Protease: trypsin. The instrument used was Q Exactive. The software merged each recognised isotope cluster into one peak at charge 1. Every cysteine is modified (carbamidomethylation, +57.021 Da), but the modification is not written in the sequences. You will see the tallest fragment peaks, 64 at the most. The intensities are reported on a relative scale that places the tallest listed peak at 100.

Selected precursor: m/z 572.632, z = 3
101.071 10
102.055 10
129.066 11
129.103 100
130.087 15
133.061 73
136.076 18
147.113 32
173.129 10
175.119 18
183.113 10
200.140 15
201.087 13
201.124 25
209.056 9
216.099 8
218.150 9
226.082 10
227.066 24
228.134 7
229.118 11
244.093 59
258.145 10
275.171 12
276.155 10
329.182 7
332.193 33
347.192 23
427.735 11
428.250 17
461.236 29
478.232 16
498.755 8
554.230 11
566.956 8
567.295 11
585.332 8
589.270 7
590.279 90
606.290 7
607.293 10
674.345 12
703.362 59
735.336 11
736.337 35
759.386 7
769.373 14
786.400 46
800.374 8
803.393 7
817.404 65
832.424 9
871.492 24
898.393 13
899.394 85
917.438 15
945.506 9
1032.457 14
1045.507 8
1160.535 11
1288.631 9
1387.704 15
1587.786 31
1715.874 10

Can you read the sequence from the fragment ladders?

In neutral form, the 3+ precursor at m/z 572.632 has a mass of 1714.874 Da.

y ions read from the C-terminal end; the starting point is water plus a proton (19.018):
y1 147.113: +128.095 = K
y2 218.150: +71.037 = A
y3 275.171: +57.021 = G
y4 332.193: +57.022 = G
y5 461.236: +129.043 = E
y6 590.279: +129.043 = E
y7 703.362: +113.083 = L/I
y8 817.404: +114.042 = N
y10 1045.507: +228.103 = a gap (could be D + L/I, or E + V, or M + P, or N + N, in either order)
y11 1160.535: +115.028 = D
y12 1288.631: +128.096 = K
y13 1387.704: +99.073 = V
y15 1587.786: +200.082 = a gap (could be A + E, in either order)
From the last y ion to the intact peptide (MH+): 128.10 = K

b series, reading in from the N-terminus, initial value a proton (1.007):
b2 200.140: +199.133 = a gap (could be A + K, in either order)
b3 329.182: +129.042 = E
b4 428.250: +99.068 = V
b(n) 786.400: +358.150 = residues not identified by this step

b 200.140 plus y 1587.786 differs from the neutral mass plus two protons by 71.04 = A
b 786.400 plus y 1045.507 differs from the neutral mass plus two protons by 115.02 = D
b 786.400 plus y 817.404 differs from the neutral mass plus two protons by 113.08 = L/I

Calculated mass 1714.874 Da; matched peptide KAEVKDDINIEEGGAK. The steps do not tell L from I, so the letters chosen there are not shown by the ladders.

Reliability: 99%
Fragment matches:
y1-H2O: 129.103
y6: 590.279
y8: 817.404
int(EGG): 244.093
y7: 703.362
b7: 786.400
y4: 332.193
y1: 147.113
y15: 1587.786
y5: 461.236
y2-NH3: 201.124
b4: 428.250
b2: 200.140
y1-NH3: 130.087
y13: 1387.704
b7-NH3: 769.373
int(AE): 201.087
y3: 275.171
y11: 1160.535
int(EV): 229.118
prec-NH3+++ isotope: 567.295
int(GA): 129.066
prec: 1715.874
int(EGG-H2O): 226.082
b2-NH3: 183.113
Imm-E: 102.055
int(GA-CO): 101.071
y3-NH3: 258.145
y12: 1288.631
y2: 218.150
y8-NH3: 800.374
b9-NH3++: 498.755
prec-NH3+++: 566.956
y10: 1045.507
int(IN): 228.134
b3: 329.182